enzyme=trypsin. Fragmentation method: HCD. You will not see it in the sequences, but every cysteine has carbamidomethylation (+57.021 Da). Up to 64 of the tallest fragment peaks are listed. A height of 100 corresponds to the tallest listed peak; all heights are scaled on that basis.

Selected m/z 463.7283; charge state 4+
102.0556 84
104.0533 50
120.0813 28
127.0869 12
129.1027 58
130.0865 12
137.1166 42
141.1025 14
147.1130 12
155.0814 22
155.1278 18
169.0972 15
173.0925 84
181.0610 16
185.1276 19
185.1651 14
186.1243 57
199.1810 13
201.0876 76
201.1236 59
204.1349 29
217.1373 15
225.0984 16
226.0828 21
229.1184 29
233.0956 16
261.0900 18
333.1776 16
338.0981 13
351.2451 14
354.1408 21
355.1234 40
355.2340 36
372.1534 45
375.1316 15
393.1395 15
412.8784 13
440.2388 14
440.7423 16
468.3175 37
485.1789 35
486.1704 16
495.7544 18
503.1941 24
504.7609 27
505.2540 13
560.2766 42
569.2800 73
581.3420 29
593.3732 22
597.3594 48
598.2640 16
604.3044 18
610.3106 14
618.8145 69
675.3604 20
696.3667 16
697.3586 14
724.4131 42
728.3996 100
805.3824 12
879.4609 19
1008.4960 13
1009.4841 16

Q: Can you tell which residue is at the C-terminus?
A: K (lysine).

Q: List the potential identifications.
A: QNEMIVEEFKRDEGK (0.99)

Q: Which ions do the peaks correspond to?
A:
y1: 147.1130
y2: 204.1349
y3: 333.1776
y5: 604.3044
y7: 879.4609
y7++: 440.2388
y8++: 504.7609
y9++: 569.2800
y10++: 618.8145
y10+++: 412.8784
y11++: 675.3604
b3: 372.1534
b4: 503.1941
y1-H2O: 129.1027
y1-NH3: 130.0865
y2-H2O: 186.1243
y8-H2O++: 495.7544
y9-H2O++: 560.2766
y10-NH3++: 610.3106
b2-H2O: 225.0984
b2-NH3: 226.0828
b3-H2O: 354.1408
b3-NH3: 355.1234
b4-H2O: 485.1789
b4-NH3: 486.1704
b5-H2O: 598.2640
internal NEM: 375.1316
Imm-E: 102.0556
Imm-M: 104.0533
Imm-F: 120.0813

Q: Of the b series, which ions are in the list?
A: b3 and b4.

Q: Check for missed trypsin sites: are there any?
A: 2, after K10 and R11.

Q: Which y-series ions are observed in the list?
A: y1, y2, y3, y5, y7, y8, y9, y10 and y11.

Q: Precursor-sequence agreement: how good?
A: Error +0.4 ppm vs. calculated m/z 463.7281.